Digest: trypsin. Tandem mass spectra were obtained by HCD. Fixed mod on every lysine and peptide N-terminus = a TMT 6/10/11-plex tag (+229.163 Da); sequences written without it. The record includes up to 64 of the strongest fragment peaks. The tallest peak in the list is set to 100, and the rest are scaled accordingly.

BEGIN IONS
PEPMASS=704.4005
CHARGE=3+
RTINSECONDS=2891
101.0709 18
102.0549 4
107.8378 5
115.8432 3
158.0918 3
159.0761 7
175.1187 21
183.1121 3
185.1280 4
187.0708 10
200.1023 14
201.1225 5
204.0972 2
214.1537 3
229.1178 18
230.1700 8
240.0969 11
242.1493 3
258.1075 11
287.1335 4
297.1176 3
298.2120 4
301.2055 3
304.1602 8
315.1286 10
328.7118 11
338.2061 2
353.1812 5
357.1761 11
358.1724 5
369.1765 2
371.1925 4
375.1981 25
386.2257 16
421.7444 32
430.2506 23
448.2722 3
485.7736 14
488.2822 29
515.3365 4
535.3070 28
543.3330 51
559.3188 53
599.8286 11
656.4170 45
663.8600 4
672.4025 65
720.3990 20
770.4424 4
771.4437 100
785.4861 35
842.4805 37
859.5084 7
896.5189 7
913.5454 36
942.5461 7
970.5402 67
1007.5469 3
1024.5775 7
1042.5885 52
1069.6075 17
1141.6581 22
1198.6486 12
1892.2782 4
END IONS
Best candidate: AELIDAQVEQLLALAER (prob. 90%)
PTMs: only the fixed ones
Monoisotopic mass: 2110.1837 Da
Share of listed intensity explained: 84%
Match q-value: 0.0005
Precursor neutral mass: 2110.180 Da
Fragment ions: y1 at 175.1187; y2 at 304.1602; y3 at 375.1981; y4 at 488.2822; y5 at 559.3188; y6 at 672.4025; y7 at 785.4861; y8 at 913.5454; y9 at 1042.5885; y10 at 1141.6581; b1 at 301.2055; b2 at 430.2506; b3 at 543.3330; b4 at 656.4170; b5 at 771.4437; b6 at 842.4805; b7 at 970.5402; b8 at 1069.6075; b9 at 1198.6486; y1-NH3 at 158.0918; y2-NH3 at 287.1335; y3-NH3 at 358.1724; y8-NH3 at 896.5189; y8-H2O²⁺ at 448.2722; y9-H2O at 1024.5775; a3 at 515.3365; a7 at 942.5461; internal DA-CO at 159.0761; internal LA at 185.1280; internal DA at 187.0708; internal AQ at 200.1023; internal ID-CO at 201.1225; internal QL-CO at 214.1537; internal ID at 229.1178; internal EQ-H2O at 240.0969; internal QL at 242.1493; internal EQ at 258.1075; internal LLA at 298.2120; internal DAQ at 315.1286; internal EQL-H2O at 353.1812; internal QVE at 357.1761; internal EQL at 371.1925; Q immonium at 101.0709; E immonium at 102.0549; whole tag at 230.1700